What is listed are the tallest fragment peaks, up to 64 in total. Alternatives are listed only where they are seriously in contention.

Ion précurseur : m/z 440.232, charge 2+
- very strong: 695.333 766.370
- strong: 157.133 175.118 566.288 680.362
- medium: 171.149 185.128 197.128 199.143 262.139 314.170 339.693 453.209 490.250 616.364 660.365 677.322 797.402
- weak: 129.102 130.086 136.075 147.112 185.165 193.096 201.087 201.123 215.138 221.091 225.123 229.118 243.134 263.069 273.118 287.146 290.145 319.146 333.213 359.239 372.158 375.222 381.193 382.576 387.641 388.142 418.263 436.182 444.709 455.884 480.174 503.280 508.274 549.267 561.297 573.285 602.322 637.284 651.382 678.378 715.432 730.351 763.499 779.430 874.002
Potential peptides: {"LAELYDR": "99%"}
Calculated monoisotopic mass: 878.4498 Da; Backbone bonds with an ion: 6 of 6
Labelled peaks: 136.075 -> immonium Y, 157.133 -> a2, 175.118 -> y1, 185.128 -> b2, 201.087 -> AE internal, 215.138 -> EL-CO internal, 225.123 -> EL-H2O internal, 243.134 -> EL internal, 273.118 -> y2-NH3, 290.145 -> y2, 314.170 -> b3, 436.182 -> y3-NH3, 453.209 -> y3, 549.267 -> y4-NH3, 566.288 -> y4, 677.322 -> y5-H2O, 695.333 -> y5, 766.370 -> y6

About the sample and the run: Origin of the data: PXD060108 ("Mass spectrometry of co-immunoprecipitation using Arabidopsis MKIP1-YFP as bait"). This one is from Arabidopsis thaliana. Conditions of this sample: strain: Col-0; extract: anti-YFP co-immunoprecipitate. Protein digestion was performed with trypsin. Mass spectrometer: Q Exactive. Fragments with a clear isotope pattern were recalculated as singly charged ions.